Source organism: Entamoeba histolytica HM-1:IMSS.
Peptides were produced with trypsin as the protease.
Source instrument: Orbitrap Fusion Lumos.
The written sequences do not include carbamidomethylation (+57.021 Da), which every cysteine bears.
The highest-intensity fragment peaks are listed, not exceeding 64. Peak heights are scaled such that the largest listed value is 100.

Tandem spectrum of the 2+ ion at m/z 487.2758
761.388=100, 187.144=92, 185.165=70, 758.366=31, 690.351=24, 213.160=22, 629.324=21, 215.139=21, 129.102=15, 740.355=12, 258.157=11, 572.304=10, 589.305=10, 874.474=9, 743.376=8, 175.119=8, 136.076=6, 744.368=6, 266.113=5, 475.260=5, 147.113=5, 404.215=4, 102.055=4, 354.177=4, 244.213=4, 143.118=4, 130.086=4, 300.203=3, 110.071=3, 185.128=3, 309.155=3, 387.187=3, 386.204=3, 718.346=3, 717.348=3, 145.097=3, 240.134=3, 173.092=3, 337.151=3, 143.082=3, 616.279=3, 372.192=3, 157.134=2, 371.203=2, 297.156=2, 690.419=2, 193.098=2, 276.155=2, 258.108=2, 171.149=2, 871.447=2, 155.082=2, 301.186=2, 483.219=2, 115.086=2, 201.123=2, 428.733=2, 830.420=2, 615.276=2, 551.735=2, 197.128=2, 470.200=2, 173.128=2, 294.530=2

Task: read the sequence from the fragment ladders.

The neutral mass calculated from the precursor m/z 487.2758 and charge 2+ is 972.537 Da.

y ions, from the C-terminus, starting at water plus a proton (19.018):
y1 175.119: +156.101 = R
y? 475.260: +300.141 = tentatively H + Y, or N + W, order unknown
y? 589.305: +114.045 = N
y? 690.351: +101.046 = T
y? 761.388: +71.037 = A
y? 874.474: +113.086 = L/I
Whole peptide (MH+) minus the last y ion: 99.07 = V

Result: VLATN[300.141 Da]R, incomplete where a mass is shown. Leu and Ile weigh the same, so both are written L.

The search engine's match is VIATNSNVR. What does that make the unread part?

300.141 Da is SNV, whose residues add up to 300.143.
Its calculated mass is 972.535 Da, and the precursor gives 972.537.

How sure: 0.99
Assignments: internal-AT-CO at 145.097, internal-AT-H2O at 155.082, internal-IA-CO at 157.134, internal-AT at 173.092, y1 at 175.119, internal-IA at 185.128, a2 at 185.165, b2 at 213.160, y3-NH3 at 371.203, y7-H2O++ at 372.192, y8-H2O++ at 428.733, y4 at 475.260, y5 at 589.305, y6 at 690.351, y7-H2O at 743.376, y7-NH3 at 744.368, y7 at 761.388, y8 at 874.474
Probable co-eluting peptide: TLEGPAQEK (2+), giving y1 at 147.113, b2 at 215.139, y2 at 276.155, y3 at 404.215, y5 at 572.304, y6 at 629.324, y7 at 758.366, y8 at 871.447